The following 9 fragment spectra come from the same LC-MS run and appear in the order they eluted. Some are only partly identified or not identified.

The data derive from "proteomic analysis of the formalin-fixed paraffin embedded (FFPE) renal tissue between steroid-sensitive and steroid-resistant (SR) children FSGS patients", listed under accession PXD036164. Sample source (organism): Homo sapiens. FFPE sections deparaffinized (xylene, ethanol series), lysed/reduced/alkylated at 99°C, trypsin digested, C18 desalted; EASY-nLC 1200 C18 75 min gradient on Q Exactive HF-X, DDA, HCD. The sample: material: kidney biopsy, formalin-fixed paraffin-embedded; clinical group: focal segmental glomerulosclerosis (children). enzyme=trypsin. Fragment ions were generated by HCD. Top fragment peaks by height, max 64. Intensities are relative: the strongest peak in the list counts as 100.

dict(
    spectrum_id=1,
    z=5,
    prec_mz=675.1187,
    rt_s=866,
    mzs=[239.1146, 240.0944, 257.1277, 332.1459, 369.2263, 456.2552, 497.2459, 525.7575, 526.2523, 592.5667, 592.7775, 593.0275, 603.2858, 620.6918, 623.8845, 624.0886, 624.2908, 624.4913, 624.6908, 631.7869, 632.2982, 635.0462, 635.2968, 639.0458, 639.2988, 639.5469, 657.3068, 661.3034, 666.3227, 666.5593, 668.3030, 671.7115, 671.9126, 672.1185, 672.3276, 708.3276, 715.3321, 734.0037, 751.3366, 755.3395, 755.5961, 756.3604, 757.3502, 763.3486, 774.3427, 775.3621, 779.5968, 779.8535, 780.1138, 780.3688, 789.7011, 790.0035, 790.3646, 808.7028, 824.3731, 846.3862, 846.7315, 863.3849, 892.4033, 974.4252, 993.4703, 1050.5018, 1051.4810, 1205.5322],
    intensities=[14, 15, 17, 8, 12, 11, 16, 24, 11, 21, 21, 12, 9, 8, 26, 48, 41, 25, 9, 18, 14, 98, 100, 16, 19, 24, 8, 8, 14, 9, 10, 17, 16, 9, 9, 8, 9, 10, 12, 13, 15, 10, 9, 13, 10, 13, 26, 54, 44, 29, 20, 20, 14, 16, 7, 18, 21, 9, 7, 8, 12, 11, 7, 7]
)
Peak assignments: no ion series assigned
Candidate: no peptide assigned

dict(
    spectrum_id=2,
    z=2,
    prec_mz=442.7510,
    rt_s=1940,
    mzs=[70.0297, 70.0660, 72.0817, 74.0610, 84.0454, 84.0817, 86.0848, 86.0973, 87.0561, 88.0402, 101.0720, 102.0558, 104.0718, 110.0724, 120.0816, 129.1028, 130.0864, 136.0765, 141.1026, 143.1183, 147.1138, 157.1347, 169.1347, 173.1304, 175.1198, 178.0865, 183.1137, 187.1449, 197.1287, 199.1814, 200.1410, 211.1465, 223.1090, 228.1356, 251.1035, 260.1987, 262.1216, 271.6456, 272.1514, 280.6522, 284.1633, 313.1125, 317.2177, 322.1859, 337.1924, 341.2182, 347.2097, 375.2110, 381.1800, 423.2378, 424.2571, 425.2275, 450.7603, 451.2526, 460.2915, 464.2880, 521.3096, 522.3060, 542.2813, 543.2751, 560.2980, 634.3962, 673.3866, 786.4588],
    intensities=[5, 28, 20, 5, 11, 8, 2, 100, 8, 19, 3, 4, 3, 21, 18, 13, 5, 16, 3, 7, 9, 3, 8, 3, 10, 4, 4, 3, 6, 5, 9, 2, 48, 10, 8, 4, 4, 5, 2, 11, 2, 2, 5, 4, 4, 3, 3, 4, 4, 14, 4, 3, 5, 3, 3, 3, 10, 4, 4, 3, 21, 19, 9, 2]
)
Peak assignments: 147.11: y1 +K, 260.20: y2 +L, 317.22: y3 +G, 464.29: y4 +F, 521.31: y5 +G, 634.40: y6 +L, 251.10: b2 +SY, 129.10: y1-18, 130.09: y1-17, 223.11: a2, 262.12: internal-GFG, 84.08: K-17 immonium, 86.10: L/I immonium, 120.08: F immonium, 136.08: Y immonium
Candidate: SYLGFGLK
Confidence: strong, 95%
Backbone bonds with an ion: 6 of 7
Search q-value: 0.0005
Source protein: Nucleoside diphosphate phosphatase ENTPD5 (ENTPD5, O75356)
Position in protein: 241-248

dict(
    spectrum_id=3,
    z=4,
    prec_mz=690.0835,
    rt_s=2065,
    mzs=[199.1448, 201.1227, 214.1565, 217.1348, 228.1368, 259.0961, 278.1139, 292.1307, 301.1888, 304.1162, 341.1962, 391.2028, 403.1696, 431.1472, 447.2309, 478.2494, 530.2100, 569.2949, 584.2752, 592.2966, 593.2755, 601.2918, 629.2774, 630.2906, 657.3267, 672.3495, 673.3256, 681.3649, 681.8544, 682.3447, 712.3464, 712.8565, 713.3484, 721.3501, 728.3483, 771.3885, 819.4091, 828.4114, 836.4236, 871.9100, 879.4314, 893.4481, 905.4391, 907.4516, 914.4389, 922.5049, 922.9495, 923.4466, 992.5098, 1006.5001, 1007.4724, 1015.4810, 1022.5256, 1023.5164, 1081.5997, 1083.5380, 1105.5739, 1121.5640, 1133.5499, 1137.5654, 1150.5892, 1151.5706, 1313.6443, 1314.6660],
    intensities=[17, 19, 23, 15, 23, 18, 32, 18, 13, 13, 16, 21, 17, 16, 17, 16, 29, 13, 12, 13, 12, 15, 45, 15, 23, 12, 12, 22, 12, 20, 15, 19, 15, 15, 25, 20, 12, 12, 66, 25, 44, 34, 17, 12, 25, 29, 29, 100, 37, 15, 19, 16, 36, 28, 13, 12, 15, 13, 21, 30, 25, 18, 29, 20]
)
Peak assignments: 341.20: y3 +GHK, 478.25: y4 +H, 592.30: y5 +N, 836.42: y7 +PF, 923.45: y8 +S, 1022.53: y9 +V, 1150.59: y10 +Q, 1313.64: y11 +Y, 657.33: y11(2+), 721.35: y12(2+) +Q, 828.41: y14(2+) +DV, 871.91: y15(2+) +S, 199.14: b2 +VV, 629.28: b6, 728.35: b7 +V, 914.44: b8 +W, 1015.48: b9 +T, 905.44: y8-18, 1133.55: y10-17, 712.35: y12-18(2+), 819.41: y14-18(2+), 228.14: internal-VQ, 259.10: internal-EE, 292.13: internal-QY, 304.12: internal-TSD
Candidate: VVGDEEVWTSDVQYQVSPFNHGHK
Confidence: very strong, 99%
Backbone bonds with an ion: 15 of 23
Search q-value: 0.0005
Source protein: Delta-1-pyrroline-5-carboxylate dehydrogenase, mitochondrial (ALDH4A1, P30038)
Position in protein: 67-90

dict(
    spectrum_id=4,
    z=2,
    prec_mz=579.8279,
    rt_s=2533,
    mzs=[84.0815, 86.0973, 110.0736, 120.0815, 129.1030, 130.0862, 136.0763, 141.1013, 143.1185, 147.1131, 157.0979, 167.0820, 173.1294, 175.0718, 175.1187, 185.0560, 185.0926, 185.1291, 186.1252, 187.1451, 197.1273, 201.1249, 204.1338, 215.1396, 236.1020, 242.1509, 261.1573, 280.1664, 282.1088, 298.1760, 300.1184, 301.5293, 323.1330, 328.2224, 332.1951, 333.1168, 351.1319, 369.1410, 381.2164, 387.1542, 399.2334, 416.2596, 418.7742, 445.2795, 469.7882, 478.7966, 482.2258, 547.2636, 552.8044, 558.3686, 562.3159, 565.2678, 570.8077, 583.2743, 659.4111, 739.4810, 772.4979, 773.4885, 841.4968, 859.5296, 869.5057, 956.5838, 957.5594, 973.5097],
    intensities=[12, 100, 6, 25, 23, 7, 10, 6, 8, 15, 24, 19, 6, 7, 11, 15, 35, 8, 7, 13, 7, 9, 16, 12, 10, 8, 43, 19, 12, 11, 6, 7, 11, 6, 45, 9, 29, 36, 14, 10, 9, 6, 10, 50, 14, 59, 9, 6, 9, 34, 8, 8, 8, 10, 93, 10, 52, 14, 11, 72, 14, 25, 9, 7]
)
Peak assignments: 147.11: y1 +K, 204.13: y2 +G, 261.16: y3 +G, 332.20: y4 +A, 445.28: y5 +L, 558.37: y6 +I, 659.41: y7 +T, 772.50: y8 +L, 859.53: y9 +S, 956.58: y10 +P, 478.80: y10(2+), 300.12: b3 +[Formyl]-SSP, 387.15: b4 +S, 129.10: y1-18, 130.09: y1-17, 186.13: y2-18, 469.79: y10-18(2+), 185.06: b2-18, 282.11: b3-18, 369.14: b4-18, 482.23: b5-18, 583.27: b6-18, 175.07: a2, 157.10: internal-SP-28, 167.08: internal-SP-18, 173.13: internal-SL-28, 185.09: internal-SP, 185.13: internal-LA, 187.15: internal-LT-28, 201.12: internal-SL, 215.14: internal-LT, 242.15: internal-LAG, 280.17: internal-PSL-18, 298.18: internal-PSL, 328.22: internal-LTI, 84.08: K-17 immonium, 86.10: L/I immonium
Candidate: [Formyl]-SSPSLTILAGGK
Confidence: strong, 85%
Competing matches: other, very weak, 15%
Backbone bonds with an ion: 10 of 11
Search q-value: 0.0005
Source protein: Delta-1-pyrroline-5-carboxylate dehydrogenase, mitochondrial (ALDH4A1, P30038)
Position in protein: 409-420

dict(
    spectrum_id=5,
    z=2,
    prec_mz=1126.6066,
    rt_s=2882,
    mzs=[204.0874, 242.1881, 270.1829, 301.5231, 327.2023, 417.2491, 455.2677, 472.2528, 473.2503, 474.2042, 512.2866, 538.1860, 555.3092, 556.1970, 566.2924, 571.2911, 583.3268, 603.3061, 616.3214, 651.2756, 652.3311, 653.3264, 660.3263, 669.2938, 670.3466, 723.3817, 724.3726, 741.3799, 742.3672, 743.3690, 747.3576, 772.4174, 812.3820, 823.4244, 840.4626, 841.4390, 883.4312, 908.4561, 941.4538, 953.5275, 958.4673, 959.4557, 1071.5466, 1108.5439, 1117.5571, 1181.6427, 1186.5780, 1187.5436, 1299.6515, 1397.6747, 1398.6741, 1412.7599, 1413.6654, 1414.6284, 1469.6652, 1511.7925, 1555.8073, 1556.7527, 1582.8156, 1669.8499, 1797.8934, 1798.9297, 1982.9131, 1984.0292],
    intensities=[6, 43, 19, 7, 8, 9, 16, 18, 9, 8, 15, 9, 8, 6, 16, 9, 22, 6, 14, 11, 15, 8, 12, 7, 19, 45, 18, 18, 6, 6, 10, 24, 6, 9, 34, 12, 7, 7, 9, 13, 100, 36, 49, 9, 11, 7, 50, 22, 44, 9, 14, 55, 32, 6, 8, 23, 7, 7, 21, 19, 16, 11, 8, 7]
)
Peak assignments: 417.25: y4, 603.31: y6 +GE, 660.33: y7 +G, 747.36: y8 +S, 958.47: y10 +PN, 1071.55: y11 +L, 1186.58: y12 +D, 1299.65: y13 +L, 1412.76: y14 +L, 1511.79: y15 +V, 1582.82: y16 +A, 1669.85: y17 +S, 270.18: b2 +[Carbamidomethyl]-LV, 327.20: b3 +G, 455.27: b4 +Q, 512.29: b5 +G, 583.33: b6 +A, 670.35: b7 +S, 741.38: b8 +A, 840.46: b9 +V, 953.53: b10 +L, 1181.64: b12 +LD, 566.29: b6-17, 652.33: b7-18, 653.33: b7-17, 723.38: b8-18, 724.37: b8-17, 823.42: b9-17, 242.19: a2
Candidate: [Carbamidomethyl]-LVGQGASAVLLDLPNSGGEAQAK
Confidence: weak, 60%
Competing matches: other, weak, 40%

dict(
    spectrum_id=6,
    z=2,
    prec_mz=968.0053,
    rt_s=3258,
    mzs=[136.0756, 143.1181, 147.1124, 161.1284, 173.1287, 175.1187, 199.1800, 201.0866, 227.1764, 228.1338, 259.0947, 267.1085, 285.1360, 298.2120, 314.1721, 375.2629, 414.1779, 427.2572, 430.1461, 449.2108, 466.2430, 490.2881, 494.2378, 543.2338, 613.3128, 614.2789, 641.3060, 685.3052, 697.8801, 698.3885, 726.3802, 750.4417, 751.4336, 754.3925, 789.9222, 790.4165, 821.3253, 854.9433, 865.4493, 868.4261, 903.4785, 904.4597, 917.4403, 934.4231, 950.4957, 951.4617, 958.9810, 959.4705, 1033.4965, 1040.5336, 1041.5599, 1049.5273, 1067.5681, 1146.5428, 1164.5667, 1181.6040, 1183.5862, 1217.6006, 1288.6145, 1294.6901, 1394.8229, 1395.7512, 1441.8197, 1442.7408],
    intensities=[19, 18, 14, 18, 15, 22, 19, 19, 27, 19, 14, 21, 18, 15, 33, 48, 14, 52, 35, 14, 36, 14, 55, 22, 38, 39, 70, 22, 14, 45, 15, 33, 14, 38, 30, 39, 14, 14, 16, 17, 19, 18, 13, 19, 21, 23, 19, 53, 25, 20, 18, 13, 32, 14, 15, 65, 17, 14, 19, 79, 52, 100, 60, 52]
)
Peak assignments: no ion series assigned
Candidate: unknown

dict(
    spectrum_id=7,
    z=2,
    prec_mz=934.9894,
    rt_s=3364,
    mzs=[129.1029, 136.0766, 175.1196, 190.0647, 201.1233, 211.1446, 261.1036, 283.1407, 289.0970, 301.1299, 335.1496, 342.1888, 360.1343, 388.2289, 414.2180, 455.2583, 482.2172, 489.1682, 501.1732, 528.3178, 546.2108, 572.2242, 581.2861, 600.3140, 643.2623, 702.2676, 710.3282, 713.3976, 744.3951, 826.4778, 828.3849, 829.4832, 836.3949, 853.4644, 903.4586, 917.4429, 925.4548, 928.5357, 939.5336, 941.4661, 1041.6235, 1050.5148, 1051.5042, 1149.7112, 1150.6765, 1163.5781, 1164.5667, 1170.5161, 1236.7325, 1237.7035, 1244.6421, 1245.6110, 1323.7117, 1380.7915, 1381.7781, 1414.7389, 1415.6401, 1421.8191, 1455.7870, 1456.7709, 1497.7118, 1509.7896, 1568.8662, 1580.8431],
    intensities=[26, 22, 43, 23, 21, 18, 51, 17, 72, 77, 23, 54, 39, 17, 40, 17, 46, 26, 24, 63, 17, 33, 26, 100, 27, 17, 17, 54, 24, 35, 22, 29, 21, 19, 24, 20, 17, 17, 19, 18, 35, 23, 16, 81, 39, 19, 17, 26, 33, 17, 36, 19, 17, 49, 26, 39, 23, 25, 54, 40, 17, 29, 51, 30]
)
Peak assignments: 175.12: y1 +R, 388.23: y3 +NV, 600.31: y5 +PD, 713.40: y6 +L, 826.48: y7 +L, 1149.71: y10 +PLL, 1236.73: y11 +S, 1380.79: y13 +GS, 1580.84: y15 +AE, 289.10: b2 +[Carbamidomethyl]-C[Carbamidomethyl]A, 360.13: b3 +A, 489.17: b4 +E, 190.06: a1, 261.10: a2
Candidate: [Carbamidomethyl]-C[Carbamidomethyl]AAEGSSPLLLLPDNVR
Confidence: moderate, 70%
Competing matches: other, very weak, 30%

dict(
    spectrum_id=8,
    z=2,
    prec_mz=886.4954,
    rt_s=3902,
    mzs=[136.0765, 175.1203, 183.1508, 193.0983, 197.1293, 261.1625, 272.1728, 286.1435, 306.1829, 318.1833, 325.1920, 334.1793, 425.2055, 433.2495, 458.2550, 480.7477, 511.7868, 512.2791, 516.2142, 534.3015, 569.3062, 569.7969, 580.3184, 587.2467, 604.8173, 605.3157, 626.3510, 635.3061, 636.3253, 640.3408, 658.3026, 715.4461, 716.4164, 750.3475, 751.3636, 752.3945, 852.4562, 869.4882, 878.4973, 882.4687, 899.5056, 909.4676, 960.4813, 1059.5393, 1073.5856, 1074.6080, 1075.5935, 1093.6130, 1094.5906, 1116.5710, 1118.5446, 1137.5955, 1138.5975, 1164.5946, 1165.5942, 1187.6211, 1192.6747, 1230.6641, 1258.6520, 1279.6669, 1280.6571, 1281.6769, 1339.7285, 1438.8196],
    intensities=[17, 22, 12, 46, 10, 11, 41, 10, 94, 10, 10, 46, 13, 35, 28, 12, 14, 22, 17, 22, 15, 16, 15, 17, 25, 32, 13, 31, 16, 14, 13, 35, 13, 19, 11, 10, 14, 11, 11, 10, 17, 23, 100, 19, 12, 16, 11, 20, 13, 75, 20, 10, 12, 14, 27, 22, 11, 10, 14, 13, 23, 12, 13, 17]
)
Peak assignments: 715.45: y7, 878.50: y8 +Y, 1093.61: y10 +TN, 1192.67: y11 +V, 1339.73: y12 +F, 1438.82: y13 +V, 334.18: b2 +[Carbamidomethyl]-YI, 433.25: b3 +V, 580.32: b4 +F, 1075.59: y10-18, 1137.60: b9-17, 193.10: a1, 306.18: a2, 136.08: Y immonium, 1138.60: b9-17 13C
Candidate: [Carbamidomethyl]-YIVFVTNYPLTISGK
Confidence: very weak, 35%
Competing matches: other, moderate, 65%

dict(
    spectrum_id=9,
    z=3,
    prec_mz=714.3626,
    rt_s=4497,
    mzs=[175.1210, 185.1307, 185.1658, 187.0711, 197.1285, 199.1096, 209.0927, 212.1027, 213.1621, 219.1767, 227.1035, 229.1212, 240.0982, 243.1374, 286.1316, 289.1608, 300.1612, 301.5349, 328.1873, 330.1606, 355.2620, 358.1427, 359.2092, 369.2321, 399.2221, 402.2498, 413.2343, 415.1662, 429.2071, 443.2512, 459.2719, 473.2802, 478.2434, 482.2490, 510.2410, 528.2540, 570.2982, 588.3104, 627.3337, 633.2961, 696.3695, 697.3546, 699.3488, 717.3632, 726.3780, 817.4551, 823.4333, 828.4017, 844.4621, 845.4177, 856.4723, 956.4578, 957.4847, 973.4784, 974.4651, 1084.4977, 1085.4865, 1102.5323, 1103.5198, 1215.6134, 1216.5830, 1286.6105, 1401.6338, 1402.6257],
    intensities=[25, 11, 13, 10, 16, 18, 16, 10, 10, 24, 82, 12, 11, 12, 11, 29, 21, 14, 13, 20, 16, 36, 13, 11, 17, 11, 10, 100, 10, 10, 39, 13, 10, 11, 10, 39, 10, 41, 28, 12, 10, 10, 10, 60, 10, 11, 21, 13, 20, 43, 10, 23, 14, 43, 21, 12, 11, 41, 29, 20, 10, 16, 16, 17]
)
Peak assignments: 175.12: y1 +R, 289.16: y2 +N, 402.25: y3 +I, 459.27: y4 +G, 588.31: y5 +E, 717.36: y6 +E, 845.42: y7 +Q, 973.48: y8 +Q, 1102.53: y9 +E, 1215.61: y10 +L, 1286.61: y11 +A, 1401.63: y12 +D, 227.10: b2 +[Formyl]-TP, 358.14: b3 +M, 415.17: b4 +G, 528.25: b5 +I, 627.33: b6 +V, 570.30: y5-18, 699.35: y6-18, 828.40: y7-17, 956.46: y8-17, 478.24: y8-18(2+), 1084.50: y9-18, 1085.49: y9-17, 209.09: b2-18, 510.24: b5-18, 199.11: a2, 185.13: internal-AL, 185.17: internal-IV-28, 187.07: internal-DA, 213.16: internal-IV, 229.12: internal-LD, 243.14: internal-LE, 328.19: internal-VLD, 1402.63: y12 13C
Candidate: [Formyl]-TPMGIVLDALEQQEEGINR
Confidence: strong, 90%
Backbone bonds with an ion: 17 of 18
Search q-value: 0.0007
Source protein: PRA1 family protein 3 (ARL6IP5, O75915)
Position in protein: 160-178